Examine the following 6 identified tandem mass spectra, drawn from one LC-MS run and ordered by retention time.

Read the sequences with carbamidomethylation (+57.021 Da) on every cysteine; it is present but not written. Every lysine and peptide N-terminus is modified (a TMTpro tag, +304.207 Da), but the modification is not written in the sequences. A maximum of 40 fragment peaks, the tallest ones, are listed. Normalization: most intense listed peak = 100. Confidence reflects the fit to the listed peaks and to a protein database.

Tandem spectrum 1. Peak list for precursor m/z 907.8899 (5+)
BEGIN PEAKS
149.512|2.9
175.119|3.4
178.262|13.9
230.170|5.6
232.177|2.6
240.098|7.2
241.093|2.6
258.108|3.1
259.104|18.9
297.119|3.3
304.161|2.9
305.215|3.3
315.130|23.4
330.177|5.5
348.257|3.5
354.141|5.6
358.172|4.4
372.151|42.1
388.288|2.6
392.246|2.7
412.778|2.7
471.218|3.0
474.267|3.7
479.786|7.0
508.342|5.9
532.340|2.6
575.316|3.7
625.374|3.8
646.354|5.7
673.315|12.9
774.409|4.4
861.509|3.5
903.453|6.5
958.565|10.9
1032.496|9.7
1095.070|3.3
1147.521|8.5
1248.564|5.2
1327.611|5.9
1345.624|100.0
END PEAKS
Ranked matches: {"SKPAAADSEGEEEEEDTAKEKEPPQQGK": "90%"}
PTMs: only the fixed ones
Formula: C163[13C]35H321N39[15N]10O69
Interpreted peaks:
* 305.215 = intact tag
* 392.246 = b1
* 412.778 = b2++
* 479.786 = y6++
* 508.342 = y2
* 532.340 = b5++
* 625.374 = b7++
* 861.509 = y5
* 958.565 = y6

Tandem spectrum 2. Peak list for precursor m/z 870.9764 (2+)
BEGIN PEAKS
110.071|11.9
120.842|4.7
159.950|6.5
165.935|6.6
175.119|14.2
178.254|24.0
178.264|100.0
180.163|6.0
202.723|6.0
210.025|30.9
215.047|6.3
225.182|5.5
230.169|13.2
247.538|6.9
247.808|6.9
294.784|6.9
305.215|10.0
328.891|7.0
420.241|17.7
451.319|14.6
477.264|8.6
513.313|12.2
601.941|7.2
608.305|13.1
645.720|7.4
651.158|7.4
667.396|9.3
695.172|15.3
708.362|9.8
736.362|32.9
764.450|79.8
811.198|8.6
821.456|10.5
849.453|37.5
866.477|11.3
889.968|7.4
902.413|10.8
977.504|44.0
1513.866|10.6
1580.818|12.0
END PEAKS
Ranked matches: {"DGMQLQPSEK": "99%"}
PTMs: only the fixed ones
Formula: C62[13C]14H127N15[15N]4O24S
Interpreted peaks:
* 305.215 = intact tag
* 420.241 = b1
* 451.319 = y1
* 477.264 = b2
* 608.305 = b3
* 667.396 = y3
* 736.362 = b4
* 764.450 = y4
* 821.456 = a5
* 849.453 = b5
* 977.504 = b6

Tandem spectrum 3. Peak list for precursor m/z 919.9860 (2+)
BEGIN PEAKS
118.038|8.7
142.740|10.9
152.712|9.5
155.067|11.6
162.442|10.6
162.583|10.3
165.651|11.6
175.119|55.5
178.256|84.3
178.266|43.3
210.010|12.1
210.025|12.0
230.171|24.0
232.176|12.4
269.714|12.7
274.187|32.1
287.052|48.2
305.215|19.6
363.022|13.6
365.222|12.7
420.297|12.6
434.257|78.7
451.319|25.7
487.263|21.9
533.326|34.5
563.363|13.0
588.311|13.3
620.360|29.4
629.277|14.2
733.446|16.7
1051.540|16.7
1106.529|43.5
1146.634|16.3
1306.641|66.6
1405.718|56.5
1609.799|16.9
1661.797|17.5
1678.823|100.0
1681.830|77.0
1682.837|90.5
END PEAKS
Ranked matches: {"EVSLGCTLSGQEVR": "99%"}
PTMs: only the fixed ones
Formula: C70[13C]7H132N20[15N]2O27S
Interpreted peaks:
* 175.119 = y1
* 274.187 = y2
* 305.215 = intact tag
* 434.257 = b1
* 533.326 = b2
* 588.311 = y5
* 620.360 = b3
* 733.446 = b4
* 1051.540 = b7
* 1106.529 = y10
* 1306.641 = y12
* 1405.718 = y13

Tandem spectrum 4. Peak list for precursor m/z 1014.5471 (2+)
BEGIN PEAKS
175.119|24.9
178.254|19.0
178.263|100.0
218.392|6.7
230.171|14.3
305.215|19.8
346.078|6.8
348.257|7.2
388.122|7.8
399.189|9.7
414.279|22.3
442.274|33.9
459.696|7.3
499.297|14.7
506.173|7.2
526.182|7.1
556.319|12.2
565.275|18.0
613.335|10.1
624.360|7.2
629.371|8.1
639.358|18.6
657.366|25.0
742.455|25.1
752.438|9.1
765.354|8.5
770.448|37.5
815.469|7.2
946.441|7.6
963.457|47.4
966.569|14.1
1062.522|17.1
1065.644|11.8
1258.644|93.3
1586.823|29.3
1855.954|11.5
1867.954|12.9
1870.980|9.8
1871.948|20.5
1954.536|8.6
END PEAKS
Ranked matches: {"HGGTIPVVPTAEFQDR": "99%"}
PTMs: only the fixed ones
Formula: C84[13C]7H143N23[15N]2O27
Interpreted peaks:
* 175.119 = y1
* 305.215 = intact tag
* 399.189 = int(PTAE)
* 414.279 = a1
* 442.274 = b1
* 499.297 = b2
* 556.319 = b3
* 565.275 = y4
* 629.371 = a4
* 639.358 = b4-H2O
* 657.366 = b4
* 742.455 = a5
* 752.438 = b5-H2O
* 765.354 = y6
* 770.448 = b5
* 963.457 = y8
* 966.569 = b7
* 1062.522 = y9
* 1065.644 = b8
* 1258.644 = y11
* 1586.823 = y15

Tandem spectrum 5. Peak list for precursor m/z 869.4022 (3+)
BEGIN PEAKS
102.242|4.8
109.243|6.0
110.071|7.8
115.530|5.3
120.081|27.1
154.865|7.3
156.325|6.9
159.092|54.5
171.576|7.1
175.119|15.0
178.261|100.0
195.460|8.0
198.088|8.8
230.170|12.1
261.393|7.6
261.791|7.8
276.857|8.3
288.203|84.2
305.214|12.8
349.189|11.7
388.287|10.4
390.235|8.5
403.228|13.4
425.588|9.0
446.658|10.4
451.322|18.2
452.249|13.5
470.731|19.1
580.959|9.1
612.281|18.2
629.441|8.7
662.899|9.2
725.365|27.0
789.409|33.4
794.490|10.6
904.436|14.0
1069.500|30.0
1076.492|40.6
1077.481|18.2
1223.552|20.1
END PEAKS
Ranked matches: {"M(+15.99)CINTEWGAFGDDGSLEDIR": "99%"}
PTMs: oxidation on M1
Formula: C104[13C]7H169N27[15N]2O39S2
Interpreted peaks:
* 120.081 = immonium F
* 159.092 = immonium W
* 175.119 = y1
* 288.203 = y2
* 305.214 = intact tag
* 403.228 = y3
* 452.249 = b1
* 612.281 = b2
* 725.365 = b3
* 789.409 = y7
* 904.436 = y8
* 1069.500 = b6
* 1076.492 = y10
* 1223.552 = y11

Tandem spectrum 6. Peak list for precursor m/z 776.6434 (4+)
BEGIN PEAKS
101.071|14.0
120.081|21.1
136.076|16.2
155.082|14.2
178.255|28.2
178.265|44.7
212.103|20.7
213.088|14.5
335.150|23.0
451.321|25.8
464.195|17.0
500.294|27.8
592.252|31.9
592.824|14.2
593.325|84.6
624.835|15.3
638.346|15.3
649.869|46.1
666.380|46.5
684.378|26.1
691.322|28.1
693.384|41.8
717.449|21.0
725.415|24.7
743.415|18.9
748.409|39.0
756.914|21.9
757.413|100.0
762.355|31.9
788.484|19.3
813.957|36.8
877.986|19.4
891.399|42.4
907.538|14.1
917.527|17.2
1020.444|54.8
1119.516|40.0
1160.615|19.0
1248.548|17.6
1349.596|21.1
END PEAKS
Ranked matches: {"KM(+15.99)DADLSQLQTEVEEAVQECR": "99%"}
PTMs: oxidation on M2
Formula: C116[13C]14H217N31[15N]4O47S2
Interpreted peaks:
* 101.071 = immonium Q
* 335.150 = y2
* 464.195 = y3
* 500.294 = b3++
* 592.252 = y4
* 593.325 = b5++
* 649.869 = b6++
* 684.378 = b7-H2O++
* 691.322 = y5
* 693.384 = b7++
* 748.409 = b8-H2O++
* 757.413 = b8++
* 762.355 = y6
* 813.957 = b9++
* 877.986 = b10++
* 891.399 = y7
* 1020.444 = y8
* 1119.516 = y9
* 1248.548 = y10
* 1349.596 = y11

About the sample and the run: Material from Mus musculus was analysed. The protease used was trypsin. The peptide ions were fragmented by HCD; the mass spectrometer was Orbitrap Fusion Lumos.